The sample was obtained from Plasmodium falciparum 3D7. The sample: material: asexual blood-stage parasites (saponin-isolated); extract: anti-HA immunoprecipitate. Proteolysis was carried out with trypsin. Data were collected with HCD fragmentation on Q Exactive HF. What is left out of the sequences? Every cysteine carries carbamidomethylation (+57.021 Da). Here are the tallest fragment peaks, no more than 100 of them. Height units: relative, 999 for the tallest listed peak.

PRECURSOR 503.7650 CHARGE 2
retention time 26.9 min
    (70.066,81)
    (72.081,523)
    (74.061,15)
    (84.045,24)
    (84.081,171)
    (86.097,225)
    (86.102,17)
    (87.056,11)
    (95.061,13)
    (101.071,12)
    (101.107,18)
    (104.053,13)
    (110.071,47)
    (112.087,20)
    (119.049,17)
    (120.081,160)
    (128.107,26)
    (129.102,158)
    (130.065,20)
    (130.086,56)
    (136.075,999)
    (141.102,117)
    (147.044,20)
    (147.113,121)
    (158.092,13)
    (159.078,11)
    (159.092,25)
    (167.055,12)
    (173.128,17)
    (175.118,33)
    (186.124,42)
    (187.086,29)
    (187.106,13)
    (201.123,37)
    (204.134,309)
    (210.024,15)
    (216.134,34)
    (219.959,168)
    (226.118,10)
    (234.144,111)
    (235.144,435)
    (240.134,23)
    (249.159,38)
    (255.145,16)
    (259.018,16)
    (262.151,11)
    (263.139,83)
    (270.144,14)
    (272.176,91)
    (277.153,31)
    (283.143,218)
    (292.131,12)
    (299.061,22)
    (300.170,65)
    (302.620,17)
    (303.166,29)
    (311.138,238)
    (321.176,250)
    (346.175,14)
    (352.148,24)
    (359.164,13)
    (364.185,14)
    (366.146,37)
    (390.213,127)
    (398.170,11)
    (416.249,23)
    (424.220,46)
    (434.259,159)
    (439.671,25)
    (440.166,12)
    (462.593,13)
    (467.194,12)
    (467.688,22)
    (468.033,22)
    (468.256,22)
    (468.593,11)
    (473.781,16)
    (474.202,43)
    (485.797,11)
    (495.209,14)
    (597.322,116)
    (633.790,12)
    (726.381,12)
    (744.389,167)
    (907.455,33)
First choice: VYFYLSSK (secure)
Modified residues: none
Formula: C50H71N9O13
Mass error: -1.7 ppm
Explained intensity: 71%
Cleavages seen: 7 of 7
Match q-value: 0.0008
Organism: Plasmodium falciparum
Fragment annotation: 72.081 = Imm-V | 84.081 = Imm-K-NH3 | 86.097 = Imm-L/I | 101.107 = Imm-K | 120.081 = Imm-F | 129.102 = y1-H2O | 130.086 = y1-NH3 | 136.075 = Imm-Y | 147.113 = y1 | 173.128 = internal-LS-CO | 201.123 = internal-LS | 216.134 = y2-H2O | 234.144 = y2 | 235.144 = a2 | 249.159 = internal-YL-CO | 263.139 = b2 | 277.153 = internal-YL | 283.143 = internal-YF-CO | 303.166 = y3-H2O | 311.138 = internal-YF | 321.176 = y3 | 364.185 = y6-NH3^2 | 416.249 = y4-H2O | 424.220 = internal-FYL | 434.259 = y4 | 474.202 = internal-YFY | 597.322 = y5 | 726.381 = y6-H2O | 744.389 = y6 | 907.455 = y7